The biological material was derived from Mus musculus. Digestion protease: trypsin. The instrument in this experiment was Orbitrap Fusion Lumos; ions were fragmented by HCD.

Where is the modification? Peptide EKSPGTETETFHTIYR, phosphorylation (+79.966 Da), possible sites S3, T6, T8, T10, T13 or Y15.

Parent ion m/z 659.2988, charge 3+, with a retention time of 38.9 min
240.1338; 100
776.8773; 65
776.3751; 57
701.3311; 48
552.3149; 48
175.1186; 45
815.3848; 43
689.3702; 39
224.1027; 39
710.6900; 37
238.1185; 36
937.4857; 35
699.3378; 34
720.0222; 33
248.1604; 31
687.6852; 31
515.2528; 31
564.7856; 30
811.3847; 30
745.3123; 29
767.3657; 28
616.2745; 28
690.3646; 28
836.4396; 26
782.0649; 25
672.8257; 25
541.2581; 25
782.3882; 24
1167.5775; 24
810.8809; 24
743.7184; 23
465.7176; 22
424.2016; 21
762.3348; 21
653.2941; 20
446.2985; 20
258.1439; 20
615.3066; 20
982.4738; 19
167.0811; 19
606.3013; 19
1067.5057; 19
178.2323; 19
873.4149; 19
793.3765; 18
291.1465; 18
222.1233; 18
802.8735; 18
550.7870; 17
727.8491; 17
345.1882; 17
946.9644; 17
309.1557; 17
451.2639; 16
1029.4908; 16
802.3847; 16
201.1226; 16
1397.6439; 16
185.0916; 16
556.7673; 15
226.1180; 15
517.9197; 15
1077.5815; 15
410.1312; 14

For y11++ at 699.3378, y12++ at 727.8491 and y13++ at 776.3751, S3 gives a match and placement on T6 gives none. The assignment to S3 agrees with y11++ at 699.3378, y13++ at 776.3751 and y9 at 1167.5775, while the assignment to T8 does not. It is S3, and not T10, that fits y11++ at 699.3378, y13++ at 776.3751 and y7 at 937.4857. The modification is placed on S3, which gives EKS(+79.97)PGTETETFHTIYR.

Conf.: 99%
Peak annotations:
ion	m/z
y1	175.1186
b2-H2O	240.1338
b2	258.1439
y5++	345.1882
y3	451.2639
y13+++	517.9197
y4	552.3149
parent-H2O+++	653.2941
y5	689.3702
y11++	699.3378
y12++	727.8491
y13-H2O++	767.3657
y13++	776.3751
y13++ M+1	776.8773
y14-H3PO4++	810.8809
y14-H3PO4++ M+1	811.3847
y6	836.4396
y7	937.4857
y9	1167.5775